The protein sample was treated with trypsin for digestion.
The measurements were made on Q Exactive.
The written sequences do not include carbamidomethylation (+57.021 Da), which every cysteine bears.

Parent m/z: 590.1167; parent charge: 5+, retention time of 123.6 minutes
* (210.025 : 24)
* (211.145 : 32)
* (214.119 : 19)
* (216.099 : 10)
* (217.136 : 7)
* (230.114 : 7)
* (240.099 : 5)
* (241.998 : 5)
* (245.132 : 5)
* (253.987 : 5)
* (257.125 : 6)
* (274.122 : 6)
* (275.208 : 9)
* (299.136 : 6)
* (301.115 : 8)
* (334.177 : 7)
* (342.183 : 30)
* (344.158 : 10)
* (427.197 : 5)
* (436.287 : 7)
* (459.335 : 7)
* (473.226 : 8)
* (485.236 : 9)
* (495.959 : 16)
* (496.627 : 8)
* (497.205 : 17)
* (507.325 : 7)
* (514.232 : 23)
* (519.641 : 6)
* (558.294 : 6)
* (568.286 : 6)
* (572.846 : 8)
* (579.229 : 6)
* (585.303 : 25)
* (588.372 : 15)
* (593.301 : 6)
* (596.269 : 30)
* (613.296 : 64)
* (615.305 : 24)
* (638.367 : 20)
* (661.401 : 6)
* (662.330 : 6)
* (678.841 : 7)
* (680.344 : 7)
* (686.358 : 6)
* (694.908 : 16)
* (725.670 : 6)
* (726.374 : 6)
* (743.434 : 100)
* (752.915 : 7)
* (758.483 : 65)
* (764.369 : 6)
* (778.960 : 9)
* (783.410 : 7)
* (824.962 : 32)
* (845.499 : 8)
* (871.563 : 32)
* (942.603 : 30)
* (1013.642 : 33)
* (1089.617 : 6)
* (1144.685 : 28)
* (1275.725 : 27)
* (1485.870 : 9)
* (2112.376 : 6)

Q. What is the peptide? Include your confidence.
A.
1) NVQDGVIGATSQQYPLMMAALGIEAIKK: firm, 99%

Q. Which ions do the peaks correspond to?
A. internal-PL (211.145); b(2) (214.119); internal-SQ (216.099); internal-LM-CO (217.136); internal-GAT (230.114); internal-LM (245.132); internal-QQ (257.125); internal-MAA (274.122); y(2) (275.208); internal-QDG (301.115); b(3) (342.183); internal-SQQ (344.158); y(8)²⁺ (436.287); y(4) (459.335); internal-PLMM (473.226); y(14)³⁺ (495.959); b(5)-NH3 (497.205); y(10)²⁺ (507.325); b(5) (514.232); y(11)²⁺ (572.846); a(6) (585.303); y(5) (588.372); b(6)-NH3 (596.269); b(6) (613.296); internal-PLMMAA (615.305); y(12)²⁺ (638.367); y(13)²⁺ (694.908); b(7) (726.374); y(14)²⁺ (743.434); y(7) (758.483); b(8) (783.410); y(15)²⁺ (824.962); y(8) (871.563); y(9) (942.603); y(10) (1013.642); y(11) (1144.685); y(12) (1275.725); y(14) (1485.870)

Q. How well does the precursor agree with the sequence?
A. A theoretical m/z of 590.1144 puts the error at +4.0 ppm.

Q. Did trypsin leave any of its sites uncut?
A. Yes; the enzyme missed 1, after K27.

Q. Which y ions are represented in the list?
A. y2, y4, y5, y7, y8, y9, y10, y11, y12, y13, y14 and y15.

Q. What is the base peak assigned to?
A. The ion y(14)²⁺ accounts for m/z 743.434: the last 14 residues (PLMMAALGIEAIKK), charge 2+.